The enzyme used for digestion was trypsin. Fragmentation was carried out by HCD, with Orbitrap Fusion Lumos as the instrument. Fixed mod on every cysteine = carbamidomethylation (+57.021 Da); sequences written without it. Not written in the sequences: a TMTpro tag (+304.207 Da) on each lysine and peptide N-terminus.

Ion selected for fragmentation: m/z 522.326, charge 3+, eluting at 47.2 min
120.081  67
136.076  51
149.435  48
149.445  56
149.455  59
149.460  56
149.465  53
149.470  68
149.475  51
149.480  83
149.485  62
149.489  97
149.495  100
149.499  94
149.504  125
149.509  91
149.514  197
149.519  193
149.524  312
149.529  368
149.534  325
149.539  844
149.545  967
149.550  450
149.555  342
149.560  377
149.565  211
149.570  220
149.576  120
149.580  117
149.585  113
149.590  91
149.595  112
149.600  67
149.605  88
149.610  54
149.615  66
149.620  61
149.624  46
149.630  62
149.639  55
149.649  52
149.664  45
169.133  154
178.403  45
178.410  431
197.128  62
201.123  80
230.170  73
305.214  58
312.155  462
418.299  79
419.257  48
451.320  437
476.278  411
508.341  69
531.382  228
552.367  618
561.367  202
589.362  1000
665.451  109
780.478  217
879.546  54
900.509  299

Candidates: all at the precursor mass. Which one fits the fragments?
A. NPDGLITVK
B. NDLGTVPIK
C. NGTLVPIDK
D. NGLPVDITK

The answer is D.

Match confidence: confident
Annotated peaks: cleaved tag (305.214) | int PVD (312.155) | b1 (419.257) | y1 (451.320) | b2 (476.278) | y2 (552.367) | a3 (561.367) | b3 (589.362) | y3 (665.451) | y4 (780.478) | y5 (879.546) | b6 (900.509)